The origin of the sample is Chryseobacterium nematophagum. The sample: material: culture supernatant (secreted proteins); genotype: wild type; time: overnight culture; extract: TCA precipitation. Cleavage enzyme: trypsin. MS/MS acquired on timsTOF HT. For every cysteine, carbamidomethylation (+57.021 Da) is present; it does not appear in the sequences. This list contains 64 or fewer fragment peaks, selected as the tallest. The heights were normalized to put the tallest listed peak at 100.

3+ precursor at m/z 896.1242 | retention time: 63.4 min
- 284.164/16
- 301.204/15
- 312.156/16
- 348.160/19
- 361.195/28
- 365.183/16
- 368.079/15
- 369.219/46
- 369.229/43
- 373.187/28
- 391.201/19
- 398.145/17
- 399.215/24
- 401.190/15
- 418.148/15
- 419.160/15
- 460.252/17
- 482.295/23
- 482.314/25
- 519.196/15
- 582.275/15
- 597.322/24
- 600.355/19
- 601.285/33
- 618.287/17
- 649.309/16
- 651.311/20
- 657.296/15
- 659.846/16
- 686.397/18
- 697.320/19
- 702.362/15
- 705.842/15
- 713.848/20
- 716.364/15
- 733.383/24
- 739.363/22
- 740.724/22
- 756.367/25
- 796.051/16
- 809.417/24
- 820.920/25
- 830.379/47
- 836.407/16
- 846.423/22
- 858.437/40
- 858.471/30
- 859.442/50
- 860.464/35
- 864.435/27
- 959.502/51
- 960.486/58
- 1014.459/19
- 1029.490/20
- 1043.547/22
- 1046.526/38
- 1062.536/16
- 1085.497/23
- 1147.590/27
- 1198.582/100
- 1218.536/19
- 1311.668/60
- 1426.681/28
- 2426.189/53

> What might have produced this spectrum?
1. IGMGTASPDPSALLDLTSTGDGFLPPR (confidence 0.99)

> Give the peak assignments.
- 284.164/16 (?)
- 301.204/15 (?)
- 312.156/16 (?)
- 348.160/19 (?)
- 361.195/28 (?)
- 365.183/16 (?)
- 368.079/15 (?)
- 369.219/46 (?)
- 369.229/43 (y(3))
- 373.187/28 (?)
- 391.201/19 (?)
- 398.145/17 (?)
- 399.215/24 (?)
- 401.190/15 (?)
- 418.148/15 (?)
- 419.160/15 (?)
- 460.252/17 (?)
- 482.295/23 (?)
- 482.314/25 (y(4))
- 519.196/15 (?)
- 582.275/15 (?)
- 597.322/24 (?)
- 600.355/19 (?)
- 601.285/33 (?)
- 618.287/17 (b(7))
- 649.309/16 (?)
- 651.311/20 (?)
- 657.296/15 (?)
- 659.846/16 (?)
- 686.397/18 (y(6))
- 697.320/19 (b(8)-18)
- 702.362/15 (?)
- 705.842/15 (?)
- 713.848/20 (?)
- 716.364/15 (?)
- 733.383/24 (?)
- 739.363/22 (?)
- 740.724/22 (?)
- 756.367/25 (?)
- 796.051/16 (?)
- 809.417/24 (?)
- 820.920/25 (?)
- 830.379/47 (b(9))
- 836.407/16 (?)
- 846.423/22 (?)
- 858.437/40 (y(8))
- 858.471/30 (?)
- 859.442/50 (?)
- 860.464/35 (?)
- 864.435/27 (?)
- 959.502/51 (y(9))
- 960.486/58 (?)
- 1014.459/19 (b(11))
- 1029.490/20 (y(10)-17)
- 1043.547/22 (?)
- 1046.526/38 (y(10))
- 1062.536/16 (?)
- 1085.497/23 (b(12))
- 1147.590/27 (y(11))
- 1198.582/100 (b(13))
- 1218.536/19 (?)
- 1311.668/60 (b(14))
- 1426.681/28 (b(15))
- 2426.189/53 (?)

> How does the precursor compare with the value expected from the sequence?
That is an error of +7.0 ppm, since the calculated m/z is 896.1179.